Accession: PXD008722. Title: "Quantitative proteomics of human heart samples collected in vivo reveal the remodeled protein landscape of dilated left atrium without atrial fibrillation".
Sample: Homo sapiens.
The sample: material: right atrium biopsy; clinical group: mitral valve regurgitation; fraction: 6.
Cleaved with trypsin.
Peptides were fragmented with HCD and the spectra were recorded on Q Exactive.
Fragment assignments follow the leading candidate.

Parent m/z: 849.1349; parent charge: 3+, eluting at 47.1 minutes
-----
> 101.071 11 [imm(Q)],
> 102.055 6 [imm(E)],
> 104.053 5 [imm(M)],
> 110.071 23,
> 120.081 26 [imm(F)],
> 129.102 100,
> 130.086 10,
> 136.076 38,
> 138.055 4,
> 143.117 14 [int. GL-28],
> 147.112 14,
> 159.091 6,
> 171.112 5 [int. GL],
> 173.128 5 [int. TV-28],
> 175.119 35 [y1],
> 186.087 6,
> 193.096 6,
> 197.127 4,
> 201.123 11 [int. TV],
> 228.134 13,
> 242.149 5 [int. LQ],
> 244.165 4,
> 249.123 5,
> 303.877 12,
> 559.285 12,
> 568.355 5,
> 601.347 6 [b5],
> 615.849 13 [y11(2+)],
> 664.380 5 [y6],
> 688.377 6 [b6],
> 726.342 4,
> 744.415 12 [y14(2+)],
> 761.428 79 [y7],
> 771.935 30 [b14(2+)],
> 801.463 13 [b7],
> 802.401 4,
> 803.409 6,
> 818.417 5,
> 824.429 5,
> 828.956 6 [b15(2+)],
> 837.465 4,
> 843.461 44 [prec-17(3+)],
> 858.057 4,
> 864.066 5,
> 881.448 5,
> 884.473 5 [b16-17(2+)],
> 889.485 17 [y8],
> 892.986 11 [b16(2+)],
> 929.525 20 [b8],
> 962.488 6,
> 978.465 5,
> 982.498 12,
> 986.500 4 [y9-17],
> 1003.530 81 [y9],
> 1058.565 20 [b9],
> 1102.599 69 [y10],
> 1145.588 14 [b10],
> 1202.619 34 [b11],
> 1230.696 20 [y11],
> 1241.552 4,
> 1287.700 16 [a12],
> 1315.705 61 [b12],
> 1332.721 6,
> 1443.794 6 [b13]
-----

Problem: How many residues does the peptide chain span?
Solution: It has 23 residues.

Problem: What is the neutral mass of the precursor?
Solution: Take the m/z, subtract 1.00728, multiply what remains by 3, and you get 2544.383 Da.

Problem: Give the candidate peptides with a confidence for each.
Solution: RLTVMSLQESGLKVNQPASFAIR (0.99)

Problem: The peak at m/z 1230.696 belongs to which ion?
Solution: The signal at m/z 1230.696 corresponds to y11, namely the last 11 residues (KVNQPASFAIR), charge 1+.